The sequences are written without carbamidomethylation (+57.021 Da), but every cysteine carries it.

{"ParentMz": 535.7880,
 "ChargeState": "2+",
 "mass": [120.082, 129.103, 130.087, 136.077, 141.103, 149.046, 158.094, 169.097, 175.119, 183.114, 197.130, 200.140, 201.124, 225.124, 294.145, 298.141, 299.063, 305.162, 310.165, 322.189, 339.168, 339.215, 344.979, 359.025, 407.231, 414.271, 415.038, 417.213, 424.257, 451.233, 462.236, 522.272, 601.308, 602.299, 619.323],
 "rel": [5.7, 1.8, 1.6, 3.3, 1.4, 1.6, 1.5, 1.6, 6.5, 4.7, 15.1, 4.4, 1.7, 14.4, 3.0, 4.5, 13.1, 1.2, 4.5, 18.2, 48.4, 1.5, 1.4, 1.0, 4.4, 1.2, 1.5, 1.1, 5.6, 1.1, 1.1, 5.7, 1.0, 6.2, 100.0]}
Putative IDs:
  [Gln->pyro-Glu]-QLNIPAEFR (confidence 99%)
PTMs: cyclisation to pyroglutamate on the N-terminus
Elemental formula: C49H75N13O14
Error: +5.4 ppm
Share of listed intensity explained: 81%
Backbone bonds with an ion: 7 of 8
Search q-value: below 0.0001
Stretches of unproven order: Q1-L2
Ions assigned: y5 (619.323), b3 (339.168), y2 (322.189), a2 (197.130), b2 (225.124), y1 (175.119), y5-17 (602.299), y4 (522.272), Imm-F (120.082), y5^2 (310.165), int PAE (298.141), int PA (169.097), y1-17 (158.094), int PA-28 (141.103), y2-17 (305.162), y3 (451.233), y5-18 (601.308)

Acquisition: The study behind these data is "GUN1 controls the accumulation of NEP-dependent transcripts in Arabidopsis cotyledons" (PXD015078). The sample was sourced from Arabidopsis thaliana. Proteolysis was carried out with trypsin. Run on Q Exactive.